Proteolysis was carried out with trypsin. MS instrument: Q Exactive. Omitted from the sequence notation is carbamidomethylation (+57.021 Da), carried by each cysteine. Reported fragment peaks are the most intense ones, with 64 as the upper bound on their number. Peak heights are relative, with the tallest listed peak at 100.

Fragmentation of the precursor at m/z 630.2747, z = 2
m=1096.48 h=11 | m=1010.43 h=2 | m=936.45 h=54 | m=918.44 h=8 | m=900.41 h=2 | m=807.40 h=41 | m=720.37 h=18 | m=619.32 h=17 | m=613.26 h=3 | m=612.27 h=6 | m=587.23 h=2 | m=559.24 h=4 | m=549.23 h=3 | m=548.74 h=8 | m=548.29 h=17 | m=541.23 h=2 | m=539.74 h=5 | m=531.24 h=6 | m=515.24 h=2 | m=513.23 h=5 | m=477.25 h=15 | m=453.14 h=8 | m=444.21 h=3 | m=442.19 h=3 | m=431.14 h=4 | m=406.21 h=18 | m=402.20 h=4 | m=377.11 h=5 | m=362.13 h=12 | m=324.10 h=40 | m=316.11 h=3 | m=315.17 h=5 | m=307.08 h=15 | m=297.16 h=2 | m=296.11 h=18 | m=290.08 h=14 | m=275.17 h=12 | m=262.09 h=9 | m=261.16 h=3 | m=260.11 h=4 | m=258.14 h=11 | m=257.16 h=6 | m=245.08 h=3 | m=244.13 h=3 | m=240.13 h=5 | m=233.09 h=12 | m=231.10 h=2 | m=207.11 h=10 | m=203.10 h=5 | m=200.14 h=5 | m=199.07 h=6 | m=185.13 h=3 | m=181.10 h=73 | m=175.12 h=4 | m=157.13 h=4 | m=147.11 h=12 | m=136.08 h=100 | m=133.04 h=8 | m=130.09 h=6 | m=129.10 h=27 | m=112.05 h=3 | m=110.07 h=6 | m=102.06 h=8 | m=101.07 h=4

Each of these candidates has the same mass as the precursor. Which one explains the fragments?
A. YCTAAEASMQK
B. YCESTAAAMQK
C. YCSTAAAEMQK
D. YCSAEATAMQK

Answer: B
b and y ions matched: 7 for A, 13 for B, 7 for C and 8 for D.

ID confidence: almost certain
Peaks accounted for:
101.07 imm(Q)
102.06 imm(E)
129.10 y1-18
130.09 y1-17
133.04 imm(C(cam))
136.08 imm(Y)
147.11 y1
244.13 int(TAA)
257.16 y2-18
258.14 y2-17
260.11 int(MQ)
262.09 int(CE-28)
275.17 y2
290.08 int(CE)
296.11 a2
315.17 int(TAAA)
324.10 b2
377.11 int(CES)
406.21 y3
453.14 b3
477.25 y4
539.74 y10-18^2
548.29 y5
548.74 y10^2
619.32 y6
720.37 y7
807.40 y8
918.44 y9-18
936.45 y9
1096.48 y10